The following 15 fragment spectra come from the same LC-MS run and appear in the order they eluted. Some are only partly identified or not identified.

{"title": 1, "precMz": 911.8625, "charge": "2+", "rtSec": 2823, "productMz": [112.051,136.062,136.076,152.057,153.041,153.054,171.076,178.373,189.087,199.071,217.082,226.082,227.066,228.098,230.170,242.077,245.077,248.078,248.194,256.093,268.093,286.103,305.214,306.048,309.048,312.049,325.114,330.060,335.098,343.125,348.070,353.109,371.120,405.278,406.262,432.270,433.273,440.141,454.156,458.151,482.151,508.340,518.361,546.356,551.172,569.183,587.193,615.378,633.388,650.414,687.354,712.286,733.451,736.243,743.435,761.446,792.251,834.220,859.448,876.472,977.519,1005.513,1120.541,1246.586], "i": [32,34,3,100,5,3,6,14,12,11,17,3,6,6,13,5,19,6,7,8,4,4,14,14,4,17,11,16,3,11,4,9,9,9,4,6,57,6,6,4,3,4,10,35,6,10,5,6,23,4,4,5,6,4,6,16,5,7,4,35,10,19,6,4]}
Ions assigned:
433.273 b1
546.356 b2
633.388 b3
761.446 b4
876.472 b5
1005.513 b6
1120.541 b7
245.077 y2-H2O
615.378 b3-H2O
743.435 b4-H2O
859.448 b5-NH3
1246.586 b9-H3PO4
405.278 a1
518.361 a2
733.451 a4
977.519 a6
305.214 cleaved tag
Candidate sequences:
1. [TMTpro]-QISQDEDGS[Phospho]ESED, low
2. [TMTpro]-QISQDEDGSES[Phospho]ED, low

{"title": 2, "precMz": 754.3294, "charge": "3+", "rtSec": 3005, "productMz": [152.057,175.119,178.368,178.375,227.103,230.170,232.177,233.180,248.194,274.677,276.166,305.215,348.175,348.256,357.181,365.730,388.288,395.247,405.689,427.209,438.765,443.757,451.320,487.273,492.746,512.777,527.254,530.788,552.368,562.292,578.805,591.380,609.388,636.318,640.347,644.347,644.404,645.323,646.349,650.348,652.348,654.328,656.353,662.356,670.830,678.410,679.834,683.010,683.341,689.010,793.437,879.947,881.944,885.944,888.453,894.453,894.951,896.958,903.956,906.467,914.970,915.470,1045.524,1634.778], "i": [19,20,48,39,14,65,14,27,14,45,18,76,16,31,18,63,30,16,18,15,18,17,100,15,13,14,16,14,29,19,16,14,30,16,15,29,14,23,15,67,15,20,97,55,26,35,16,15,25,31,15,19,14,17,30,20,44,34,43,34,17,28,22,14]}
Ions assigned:
451.320 y1
552.368 y2
609.388 y3
274.677 b2 2+
915.470 b5
591.380 y3-H2O
678.410 y4-H3PO4
793.437 y5-H3PO4
644.404 b3-NH3
365.730 b4-H3PO4 2+
492.746 b6-H3PO4 2+
305.215 cleaved tag
Candidate sequences:
1. [TMTpro]-SRLS[Phospho]SS[Phospho]SSNDS[Phospho]GTK[TMTpro], low
2. [TMTpro]-SRLS[Phospho]S[Phospho]SSSNDS[Phospho]GTK[TMTpro], very low

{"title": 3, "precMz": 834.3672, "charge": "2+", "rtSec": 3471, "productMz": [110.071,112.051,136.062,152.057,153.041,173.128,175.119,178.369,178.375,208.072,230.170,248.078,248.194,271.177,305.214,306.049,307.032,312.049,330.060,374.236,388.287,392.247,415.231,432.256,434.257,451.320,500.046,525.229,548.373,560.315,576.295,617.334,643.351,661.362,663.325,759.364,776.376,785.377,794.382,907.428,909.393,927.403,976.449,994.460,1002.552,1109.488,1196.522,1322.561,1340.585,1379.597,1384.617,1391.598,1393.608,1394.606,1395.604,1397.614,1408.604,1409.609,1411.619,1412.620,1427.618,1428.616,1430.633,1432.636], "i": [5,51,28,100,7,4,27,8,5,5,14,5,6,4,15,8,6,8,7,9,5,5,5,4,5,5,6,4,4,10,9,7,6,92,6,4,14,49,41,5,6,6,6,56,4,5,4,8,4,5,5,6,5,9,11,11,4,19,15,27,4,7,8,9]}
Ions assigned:
175.119 y1
432.256 y4
560.315 y6
661.362 y7
907.428 y9
994.460 y10
1109.488 y11
392.247 b1
271.177 y2-NH3
415.231 y4-NH3
643.351 y7-H2O
759.364 y8-NH3
976.449 y10-H2O
576.295 b3-H3PO4
663.325 b4-H3PO4
909.393 b6-H3PO4
785.377 prec-H3PO4 2+
305.214 cleaved tag
Candidate sequences:
1. [TMTpro]-SS[Phospho]DSMDTGAGSIR, low
2. [TMTpro]-S[Phospho]SDSMDTGAGSIR, low

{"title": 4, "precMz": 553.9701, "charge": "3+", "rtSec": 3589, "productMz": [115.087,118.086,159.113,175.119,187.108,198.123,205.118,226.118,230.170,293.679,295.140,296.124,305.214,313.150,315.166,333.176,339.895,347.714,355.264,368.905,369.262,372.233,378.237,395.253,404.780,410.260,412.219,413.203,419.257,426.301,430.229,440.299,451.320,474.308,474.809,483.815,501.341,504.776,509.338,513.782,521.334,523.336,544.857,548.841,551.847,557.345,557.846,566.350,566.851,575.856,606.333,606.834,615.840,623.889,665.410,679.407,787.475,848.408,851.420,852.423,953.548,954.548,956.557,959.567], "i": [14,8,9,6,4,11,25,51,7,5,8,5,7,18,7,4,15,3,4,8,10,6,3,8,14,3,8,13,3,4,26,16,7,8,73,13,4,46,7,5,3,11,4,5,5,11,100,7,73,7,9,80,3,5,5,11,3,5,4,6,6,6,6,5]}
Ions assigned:
118.086 y1
205.118 y2
333.176 y3
430.229 y4
369.262 b1 2+
404.780 b2 2+
440.299 b3 2+
615.840 b6 2+
187.108 y2-H2O
315.166 y3-H2O
412.219 y4-H2O
413.203 y4-NH3
474.809 b4-H3PO4 2+
523.336 b5-H3PO4 2+
566.851 b6-H3PO4 2+
606.834 b6-H2O 2+
679.407 b8-H3PO4 2+
198.123 internal-PQ-CO
226.118 internal-PQ
295.140 internal-SPQ-H2O
313.150 internal-SPQ
305.214 cleaved tag
Candidate sequences:
1. [TMTpro]-K[TMTpro]AAS[Phospho]PSPQSV, fairly high
2. [TMTpro]-K[TMTpro]AASPS[Phospho]PQSV, very low
Molecular formula: C57[13C]14H121N14[15N]4O24P; Share of listed intensity explained: 55%; Termini: one end was not made by the enzyme; Order not fixed by the main ion series: S4-S6

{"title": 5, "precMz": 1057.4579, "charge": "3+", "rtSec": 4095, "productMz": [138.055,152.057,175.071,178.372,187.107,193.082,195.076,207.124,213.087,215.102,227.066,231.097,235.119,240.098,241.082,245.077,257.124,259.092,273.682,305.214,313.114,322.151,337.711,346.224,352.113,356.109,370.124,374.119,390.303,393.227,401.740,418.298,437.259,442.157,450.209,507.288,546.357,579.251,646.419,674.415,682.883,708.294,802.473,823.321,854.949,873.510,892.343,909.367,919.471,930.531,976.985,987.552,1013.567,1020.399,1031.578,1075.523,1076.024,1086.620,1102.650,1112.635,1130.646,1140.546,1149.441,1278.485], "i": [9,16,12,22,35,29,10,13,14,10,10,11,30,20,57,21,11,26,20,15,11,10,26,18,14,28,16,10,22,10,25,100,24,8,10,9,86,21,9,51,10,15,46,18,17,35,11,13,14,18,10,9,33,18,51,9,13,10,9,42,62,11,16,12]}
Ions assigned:
193.082 y2
418.298 b1
546.357 b2
674.415 b3
802.473 b4
873.510 b5
930.531 b6
1031.578 b7
1130.646 b8
682.883 b10 2+
854.949 b13 2+
919.471 b14 2+
976.985 b15 2+
175.071 y2-H2O
1013.567 b7-H2O
1112.635 b8-H2O
1075.523 b17-H3PO4 2+
390.303 a1
646.419 a3
1102.650 a8
187.107 internal-VS
207.124 internal-PH-CO
215.102 internal-DV
227.066 internal-ED-H2O
231.097 internal-EE-CO
235.119 internal-PH
241.082 internal-EE-H2O
245.077 internal-ED
257.124 internal-QQ
259.092 internal-EE
322.151 internal-PHS
356.109 internal-EED-H2O
374.119 internal-EED
450.209 internal-PHSQ
579.251 internal-PHSQE
708.294 internal-PHSQEE
305.214 cleaved tag
1076.024 b17-H3PO4 2+ isotope
Candidate sequences:
1. [TMTpro]-IQQQAGTVPHSQEEDS[Phospho]QEEEEDVSS, high
Molecular formula: C119[13C]7H198N33[15N]2O58P; Share of listed intensity explained: 72%; Termini: one end was not made by the enzyme; Order not fixed by the main ion series: P9-H10, S11-E13, S16-V23

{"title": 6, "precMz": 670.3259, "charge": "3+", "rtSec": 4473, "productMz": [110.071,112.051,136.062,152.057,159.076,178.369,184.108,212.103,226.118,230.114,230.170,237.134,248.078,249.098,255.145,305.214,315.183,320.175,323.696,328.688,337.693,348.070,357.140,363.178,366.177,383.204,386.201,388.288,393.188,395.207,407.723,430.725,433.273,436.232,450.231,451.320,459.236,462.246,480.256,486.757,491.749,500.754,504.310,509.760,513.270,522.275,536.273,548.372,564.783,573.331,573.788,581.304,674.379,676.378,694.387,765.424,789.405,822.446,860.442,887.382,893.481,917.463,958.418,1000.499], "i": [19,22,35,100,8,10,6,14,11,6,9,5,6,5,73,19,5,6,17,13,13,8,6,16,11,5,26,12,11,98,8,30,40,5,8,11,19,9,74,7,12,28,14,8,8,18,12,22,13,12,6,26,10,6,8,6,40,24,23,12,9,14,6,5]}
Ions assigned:
255.145 y2
383.204 y3
480.256 y4
581.304 y5
694.387 y6
765.424 y7
822.446 y8
893.481 y9
433.273 b1
504.310 b2
887.382 b5
958.418 b6
237.134 y2-H2O
366.177 y3-NH3
462.246 y4-H2O
676.378 y6-H2O
573.331 b3-H3PO4
674.379 b4-H3PO4
789.405 b5-H3PO4
860.442 b6-H3PO4
917.463 b7-H3PO4
212.103 internal-AGT-H2O
230.114 internal-AGT
363.178 internal-PQH
110.071 immonium H
305.214 cleaved tag
Candidate sequences:
1. [TMTpro]-QAS[Phospho]TDAGTAGALTPQHV, fairly high
2. [TMTpro]-QAST[Phospho]DAGTAGALTPQHV, very low
Molecular formula: C75[13C]7H135N22[15N]2O32P; Share of listed intensity explained: 44%; Termini: one end was not made by the enzyme; Order not fixed by the main ion series: S3-D5, G7-T8, H16-V17

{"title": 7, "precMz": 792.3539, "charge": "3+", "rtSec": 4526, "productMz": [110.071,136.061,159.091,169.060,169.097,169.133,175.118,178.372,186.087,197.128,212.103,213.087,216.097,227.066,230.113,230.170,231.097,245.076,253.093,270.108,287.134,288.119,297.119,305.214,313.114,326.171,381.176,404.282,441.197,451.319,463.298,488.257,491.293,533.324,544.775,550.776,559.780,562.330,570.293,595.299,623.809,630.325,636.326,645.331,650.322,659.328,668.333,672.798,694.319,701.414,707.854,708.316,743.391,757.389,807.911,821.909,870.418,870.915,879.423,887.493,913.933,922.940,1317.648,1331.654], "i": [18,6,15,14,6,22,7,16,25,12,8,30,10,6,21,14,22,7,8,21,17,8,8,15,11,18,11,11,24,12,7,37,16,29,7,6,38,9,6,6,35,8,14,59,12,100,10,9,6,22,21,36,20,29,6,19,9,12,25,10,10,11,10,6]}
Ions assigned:
491.293 b1
562.330 b2
672.798 b9 2+
708.316 b10 2+
230.113 y2-H2O
231.097 y2-NH3
287.134 y3-H2O
288.119 y3-NH3
559.780 b7-H3PO4 2+
595.299 b8-H3PO4 2+
623.809 b9-H3PO4 2+
1317.648 b10-H3PO4
659.328 b10-H3PO4 2+
707.854 b11-H3PO4 2+
757.389 b12-H3PO4 2+
821.909 b13-H3PO4 2+
879.423 b14-H3PO4 2+
922.940 b15-H3PO4 2+
463.298 a1
169.097 internal-AP
169.133 internal-PV-CO
186.087 internal-QG
197.128 internal-PV
216.097 internal-SQ
227.066 internal-ED-H2O
245.076 internal-ED
326.171 internal-PVE
441.197 internal-PVED
159.091 immonium W
305.214 cleaved tag
Candidate sequences:
1. [TMTpro]-WAS[Phospho]SREDAGAPVEDSQGQT, low
2. [TMTpro]-WASS[Phospho]REDAGAPVEDSQGQT, low

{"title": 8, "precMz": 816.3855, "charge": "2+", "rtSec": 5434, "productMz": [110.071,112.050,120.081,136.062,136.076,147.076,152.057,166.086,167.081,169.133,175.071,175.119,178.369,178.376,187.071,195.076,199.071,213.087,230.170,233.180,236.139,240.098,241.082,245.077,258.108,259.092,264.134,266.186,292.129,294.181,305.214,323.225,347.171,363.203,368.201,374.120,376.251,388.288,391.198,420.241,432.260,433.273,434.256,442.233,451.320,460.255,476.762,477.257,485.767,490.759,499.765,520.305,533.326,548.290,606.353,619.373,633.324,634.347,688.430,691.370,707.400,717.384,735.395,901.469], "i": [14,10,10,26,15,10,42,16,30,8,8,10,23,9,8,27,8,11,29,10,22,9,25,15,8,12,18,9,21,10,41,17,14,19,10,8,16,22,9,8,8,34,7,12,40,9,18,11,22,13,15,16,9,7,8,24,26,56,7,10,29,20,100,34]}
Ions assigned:
166.086 y1
633.324 y6
433.273 b1
520.305 b2
634.347 b3
735.395 b4
717.384 b4-H2O
901.469 b6-H3PO4
606.353 a3
707.400 a4
294.181 internal-PPV
120.081 immonium F
305.214 cleaved tag
Candidate sequences:
1. [TMTpro]-QSNTPS[Phospho]PPVSSF, high
Molecular formula: C62[13C]7H108N15[15N]2O26P; Share of listed intensity explained: 34%; Termini: one end was not made by the enzyme; Order not fixed by the main ion series: P5-S6, P7-S11

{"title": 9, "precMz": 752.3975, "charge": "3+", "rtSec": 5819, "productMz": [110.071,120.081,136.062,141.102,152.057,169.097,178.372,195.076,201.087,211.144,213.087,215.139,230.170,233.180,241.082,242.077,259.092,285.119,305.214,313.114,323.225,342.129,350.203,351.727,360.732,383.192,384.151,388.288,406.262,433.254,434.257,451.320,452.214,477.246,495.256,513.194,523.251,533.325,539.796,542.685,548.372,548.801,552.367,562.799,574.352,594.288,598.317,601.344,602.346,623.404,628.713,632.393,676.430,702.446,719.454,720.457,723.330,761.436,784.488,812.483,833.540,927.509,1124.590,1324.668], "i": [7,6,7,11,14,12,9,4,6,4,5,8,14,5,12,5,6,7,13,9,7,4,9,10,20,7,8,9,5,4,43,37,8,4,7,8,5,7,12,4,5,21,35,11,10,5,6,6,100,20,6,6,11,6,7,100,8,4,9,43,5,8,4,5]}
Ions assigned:
451.320 y1
552.367 y2
623.404 y3
720.457 y4
360.732 y4 2+
833.540 y5
434.257 b1
602.346 b3
812.483 b5
702.446 y4-H2O
351.727 y4-H2O 2+
406.262 a1
574.352 a3
784.488 a5
141.102 internal-PA-CO
169.097 internal-PA
201.087 internal-AE
211.144 internal-PL
305.214 cleaved tag
Candidate sequences:
1. [TMTpro]-EPAPLNGS[Phospho]AAELPATK[TMTpro] as its M+1 isotope, fairly high
Molecular formula: C84[13C]14H163N20[15N]4O33P; Share of listed intensity explained: 60%; Order not fixed by the main ion series: P2-A3, P4-L5, N6-E11

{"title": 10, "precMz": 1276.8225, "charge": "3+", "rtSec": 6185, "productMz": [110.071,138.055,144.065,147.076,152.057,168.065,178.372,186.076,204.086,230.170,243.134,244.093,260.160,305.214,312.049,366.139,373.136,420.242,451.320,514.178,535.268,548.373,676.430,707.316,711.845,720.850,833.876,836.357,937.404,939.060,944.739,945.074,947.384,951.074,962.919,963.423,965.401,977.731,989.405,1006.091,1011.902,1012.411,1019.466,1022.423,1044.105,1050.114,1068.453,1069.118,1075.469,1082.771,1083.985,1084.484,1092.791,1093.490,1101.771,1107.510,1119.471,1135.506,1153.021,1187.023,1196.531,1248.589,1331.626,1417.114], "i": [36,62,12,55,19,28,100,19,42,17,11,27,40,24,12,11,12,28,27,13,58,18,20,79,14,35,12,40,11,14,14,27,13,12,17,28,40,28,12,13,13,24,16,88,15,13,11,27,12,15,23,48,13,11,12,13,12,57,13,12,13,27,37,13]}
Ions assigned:
147.076 y1
260.160 y2
420.242 b1
535.268 b2
707.316 b4
836.357 b5
965.401 b6
1022.423 b7
1135.506 b8
1248.589 b9
243.134 y2-NH3
947.384 b6-H2O
1331.626 b10-H3PO4
1011.902 b15-H3PO4 2+
1068.453 b16-H3PO4 2+
937.404 a6
1107.510 a8
244.093 internal-DGA
373.136 internal-AEDG
110.071 immonium H
305.214 cleaved tag
1012.411 b15-H3PO4 2+ isotope
Candidate sequences:
1. [TMTpro]-DDGDEEGLLT[Phospho]HS[Phospho]EEELEHS[Phospho]QDTDAEDGALQ, low
2. [TMTpro]-DDGDEEGLLT[Phospho]HS[Phospho]EEELEHSQDT[Phospho]DAEDGALQ, very low

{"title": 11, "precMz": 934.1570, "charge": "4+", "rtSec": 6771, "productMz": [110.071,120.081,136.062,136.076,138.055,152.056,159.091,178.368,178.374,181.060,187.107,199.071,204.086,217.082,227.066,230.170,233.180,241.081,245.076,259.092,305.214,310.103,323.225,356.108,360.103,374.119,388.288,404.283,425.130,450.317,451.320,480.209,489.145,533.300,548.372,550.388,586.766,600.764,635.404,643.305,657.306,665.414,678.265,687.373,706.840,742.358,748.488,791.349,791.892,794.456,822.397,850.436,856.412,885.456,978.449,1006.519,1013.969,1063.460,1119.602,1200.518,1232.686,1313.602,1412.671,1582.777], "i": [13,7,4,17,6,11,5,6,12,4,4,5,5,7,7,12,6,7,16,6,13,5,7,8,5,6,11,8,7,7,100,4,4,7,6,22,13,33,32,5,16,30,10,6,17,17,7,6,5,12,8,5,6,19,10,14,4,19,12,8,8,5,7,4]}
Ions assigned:
1582.777 b11
791.892 b11 2+
856.412 b12 2+
120.081 immonium F
136.076 immonium Y
305.214 cleaved tag
Candidate sequences:
1. [TMTpro]-C[Carbamidomethyl]RLSGVGQPYC[Carbamidomethyl]EC[Carbamidomethyl]NSGFTGDSC[Carbamidomethyl]DREISC[Carbamidomethyl]R as its M+2 isotope, very low
2. [TMTpro]-VSGY[Phospho]DIQEIDGTEEGEQAEM[Oxidation]ETSVMAEDIR as its M+2 isotope, very low

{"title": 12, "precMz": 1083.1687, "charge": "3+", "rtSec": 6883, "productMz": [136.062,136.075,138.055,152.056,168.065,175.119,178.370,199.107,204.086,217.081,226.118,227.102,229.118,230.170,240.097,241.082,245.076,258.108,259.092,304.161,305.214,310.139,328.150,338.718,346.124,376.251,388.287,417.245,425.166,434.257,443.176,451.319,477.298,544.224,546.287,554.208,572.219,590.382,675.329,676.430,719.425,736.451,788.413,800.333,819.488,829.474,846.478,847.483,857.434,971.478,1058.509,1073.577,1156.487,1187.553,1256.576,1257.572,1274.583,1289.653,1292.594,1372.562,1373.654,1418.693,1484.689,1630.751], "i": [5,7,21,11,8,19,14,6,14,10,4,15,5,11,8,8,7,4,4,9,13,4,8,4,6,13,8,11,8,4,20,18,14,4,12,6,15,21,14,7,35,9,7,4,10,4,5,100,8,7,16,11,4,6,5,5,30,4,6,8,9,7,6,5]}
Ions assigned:
175.119 y1
304.161 y2
417.245 y3
546.287 y4
675.329 y5
788.413 y6
1156.487 y9
1372.562 y11
376.251 b1
477.298 b2
590.382 b3
719.425 b4
847.483 b5
1073.577 b7
1289.653 b9
1418.693 b10
857.434 y7-H3PO4
971.478 y8-H3PO4
1058.509 y9-H3PO4
1187.553 y10-H3PO4
1274.583 y11-H3PO4
1373.654 y12-H3PO4
1630.751 y14-H3PO4
829.474 b5-H2O
819.488 a5
199.107 internal-PE-CO
217.081 internal-TD
226.118 internal-QP
227.102 internal-PE
229.118 internal-EV
240.097 internal-EQ-H2O
241.082 internal-EE-H2O
245.076 internal-DE
258.108 internal-EQ
259.092 internal-EE
310.139 internal-PET-H2O
328.150 internal-PET
346.124 internal-ETD
443.176 internal-PETD
572.219 internal-PETDE
305.214 cleaved tag
Candidate sequences:
1. [TMTpro]-ATLEQPETDEVEQVSESNS[Phospho]IEELER as its M+2 isotope, high
Molecular formula: C125[13C]7H215N32[15N]2O58P; Share of listed intensity explained: 73%; Order not fixed by the main ion series: P6-E7, T8-D9, V11-V14, S15-E16, S17-S19

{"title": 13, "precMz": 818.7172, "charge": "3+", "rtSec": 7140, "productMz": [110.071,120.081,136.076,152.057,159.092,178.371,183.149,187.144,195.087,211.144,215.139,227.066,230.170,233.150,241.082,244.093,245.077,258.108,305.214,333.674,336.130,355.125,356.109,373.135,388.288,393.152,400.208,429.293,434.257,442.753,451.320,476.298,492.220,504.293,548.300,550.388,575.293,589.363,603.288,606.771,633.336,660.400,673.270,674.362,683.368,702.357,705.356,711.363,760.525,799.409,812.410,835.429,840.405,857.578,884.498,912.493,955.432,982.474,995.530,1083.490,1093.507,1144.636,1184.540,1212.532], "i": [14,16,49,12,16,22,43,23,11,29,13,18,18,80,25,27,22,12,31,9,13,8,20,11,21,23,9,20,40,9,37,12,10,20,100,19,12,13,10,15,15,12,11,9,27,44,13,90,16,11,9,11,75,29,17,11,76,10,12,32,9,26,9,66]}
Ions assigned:
233.150 y2
434.257 b1
548.300 b2
711.363 b3
840.405 b4
955.432 b5
1083.490 b6
1212.532 b7
215.139 y2-H2O
835.429 y8-H3PO4
1144.636 y11-H3PO4
683.368 a3
812.410 a4
1184.540 a7
183.149 internal-PL-CO
195.087 internal-GH
211.144 internal-PL
227.066 internal-ED-H2O
244.093 internal-DQ
245.077 internal-ED
258.108 internal-QE
355.125 internal-EDQ-H2O
373.135 internal-EDQ
504.293 internal-PLVGH
633.336 internal-PLVGHE
110.071 immonium H
136.076 immonium Y
305.214 cleaved tag
Candidate sequences:
1. [TMTpro]-ENYEDQEPLVGHES[Phospho]PITL, high
Molecular formula: C98[13C]7H162N23[15N]2O40P; Share of listed intensity explained: 62%; Termini: one end was not made by the enzyme; Order not fixed by the main ion series: P8-I16, T17-L18

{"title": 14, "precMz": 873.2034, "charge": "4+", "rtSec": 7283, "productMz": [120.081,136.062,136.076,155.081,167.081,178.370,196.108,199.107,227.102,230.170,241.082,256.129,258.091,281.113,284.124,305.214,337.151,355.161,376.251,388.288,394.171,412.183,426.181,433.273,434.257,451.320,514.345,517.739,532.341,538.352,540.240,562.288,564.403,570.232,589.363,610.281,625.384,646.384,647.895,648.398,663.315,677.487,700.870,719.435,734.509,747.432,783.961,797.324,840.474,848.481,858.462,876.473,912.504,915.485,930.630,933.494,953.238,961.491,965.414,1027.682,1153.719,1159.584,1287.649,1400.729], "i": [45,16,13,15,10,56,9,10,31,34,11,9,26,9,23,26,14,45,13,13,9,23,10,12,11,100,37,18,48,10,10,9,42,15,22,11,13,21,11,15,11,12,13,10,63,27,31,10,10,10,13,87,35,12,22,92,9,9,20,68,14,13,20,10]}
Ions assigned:
451.320 y1
564.403 y2
677.487 y3
734.509 y4
930.630 y6
1027.682 y7
514.345 y7 2+
961.491 y15 2+
376.251 b1
433.273 b2
532.341 b3
589.363 b4
646.384 b5
747.432 b6
876.473 b7
933.494 b8
1159.584 b10
1287.649 b11
1400.729 b12
1153.719 y9-H3PO4
783.961 y13-H3PO4 2+
912.504 y15-H3PO4 2+
858.462 b7-H2O
915.485 b8-H2O
719.435 a6
848.481 a7
155.081 internal-GP
199.107 internal-PE-CO
227.102 internal-PE
258.091 internal-PC[Carbamidomethyl]
284.124 internal-EGP
337.151 internal-PEQ-H2O
355.161 internal-PEQ
412.183 internal-GPEQ
426.181 internal-PAPC[Carbamidomethyl]
570.232 internal-PC[Carbamidomethyl]PSQ
305.214 cleaved tag
Candidate sequences:
1. [TMTpro]-AGVGGTEGPEQLPAPC[Carbamidomethyl]PSQTGS[Phospho]PPVGLIK[TMTpro], medium
2. [TMTpro]-AGVGGTEGPEQLPAPC[Carbamidomethyl]PS[Phospho]QTGSPPVGLIK[TMTpro], very low
3. [TMTpro]-AGVGGTEGPEQLPAPC[Carbamidomethyl]PSQT[Phospho]GSPPVGLIK[TMTpro], very low

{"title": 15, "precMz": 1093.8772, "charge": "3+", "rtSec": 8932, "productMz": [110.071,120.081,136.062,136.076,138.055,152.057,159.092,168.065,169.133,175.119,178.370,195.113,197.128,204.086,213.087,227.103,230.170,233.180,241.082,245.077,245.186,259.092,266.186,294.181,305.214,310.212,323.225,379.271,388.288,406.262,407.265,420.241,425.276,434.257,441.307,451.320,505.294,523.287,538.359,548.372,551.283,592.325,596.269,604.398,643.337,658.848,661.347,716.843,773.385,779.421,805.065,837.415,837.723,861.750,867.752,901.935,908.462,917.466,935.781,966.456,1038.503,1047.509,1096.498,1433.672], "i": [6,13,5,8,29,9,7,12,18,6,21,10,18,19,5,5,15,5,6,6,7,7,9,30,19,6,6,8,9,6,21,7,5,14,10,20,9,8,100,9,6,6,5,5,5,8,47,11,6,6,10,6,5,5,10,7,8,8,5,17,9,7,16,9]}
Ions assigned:
245.186 y2
441.307 y4
538.359 y5
434.257 b1
505.294 b2
592.325 b3
596.269 b8 2+
716.843 b10 2+
773.385 b11 2+
837.415 b12 2+
901.935 b13 2+
966.456 b14 2+
1096.498 b16 2+
661.347 b4-H3PO4
917.466 b14-H3PO4 2+
1047.509 b16-H3PO4 2+
406.262 a1
294.181 internal-PPV
310.212 internal-PVL
407.265 internal-PPVL
551.283 internal-PVEGPA
110.071 immonium H
305.214 cleaved tag
Candidate sequences:
1. [TMTpro]-EASS[Phospho]PPTHIQLQEEMEPVEGPAPPVLI, fairly high
Molecular formula: C136[13C]7H229N32[15N]2O49PS; Share of listed intensity explained: 49%; Termini: one end was not made by the enzyme; Order not fixed by the main ion series: S4-H8, I9-Q10, M15-E16, P17-A22, P24-V25

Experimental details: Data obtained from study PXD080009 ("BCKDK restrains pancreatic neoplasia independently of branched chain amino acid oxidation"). This sample is of Mus musculus origin. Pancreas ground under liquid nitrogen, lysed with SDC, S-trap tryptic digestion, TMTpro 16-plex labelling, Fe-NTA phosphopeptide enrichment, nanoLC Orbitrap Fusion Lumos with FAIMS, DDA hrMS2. Conditions of this sample: material: pancreas tissue; extract: phosphopeptide enrichment (Fe-NTA). Protein cleavage by trypsin. MS instrument: Orbitrap Fusion Lumos | fragmentation: HCD.